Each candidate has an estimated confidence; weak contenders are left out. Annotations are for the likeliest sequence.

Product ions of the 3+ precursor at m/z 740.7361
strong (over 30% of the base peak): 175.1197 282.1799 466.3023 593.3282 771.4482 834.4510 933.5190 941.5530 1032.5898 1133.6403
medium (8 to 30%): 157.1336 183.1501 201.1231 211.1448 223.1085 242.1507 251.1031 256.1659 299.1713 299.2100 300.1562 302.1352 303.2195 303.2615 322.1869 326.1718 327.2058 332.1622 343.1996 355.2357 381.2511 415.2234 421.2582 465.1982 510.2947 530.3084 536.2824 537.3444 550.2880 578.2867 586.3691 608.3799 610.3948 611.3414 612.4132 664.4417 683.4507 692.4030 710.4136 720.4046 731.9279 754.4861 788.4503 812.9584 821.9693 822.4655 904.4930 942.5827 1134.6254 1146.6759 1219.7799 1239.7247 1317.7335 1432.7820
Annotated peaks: 175.1197 = y1 | 223.1085 = a2 | 251.1031 = b2 | 302.1352 = int(SVD) | 322.1869 = y2 | 326.1718 = int(DIP) | 332.1622 = b3-H2O | 415.2234 = int(SVDI) | 421.2582 = y3 | 465.1982 = b4 | 510.2947 = int(PLDK(prop)) | 536.2824 = y4 | 550.2880 = a5 | 578.2867 = b5 | 611.3414 = int(PLDK(prop)T) | 710.4136 = int(PLDK(prop)TV) | 720.4046 = y5 | 812.9584 = y13-H2O++ | 821.9693 = y13++ | 822.4655 = y13++ isotope | 834.4510 = y6 | 933.5190 = y7 | 1032.5898 = y8 | 1133.6403 = y9 | 1317.7335 = y10 | 1432.7820 = y11
Putative IDs:
* YSVDIPLDK(prop)TVVNK(prop)DVFR (0.90)
Elemental formula: C102H162N24O31; Calculated mass: 2219.1838 Da; Error: +1.2 ppm; Share of listed intensity explained: 49%; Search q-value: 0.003; Precursor neutral mass: 2219.186 Da; Order taken from the database: Y1-S2, V3-D4, P6-L7

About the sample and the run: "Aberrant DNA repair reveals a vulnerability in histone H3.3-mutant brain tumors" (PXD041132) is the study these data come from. The sample was prepared from Homo sapiens. The sample: strain: U2OS; material: cells (histone gel bands from total extract). The protein sample was treated with trypsin for digestion. MS/MS on Q Exactive HF, fragmentation by HCD.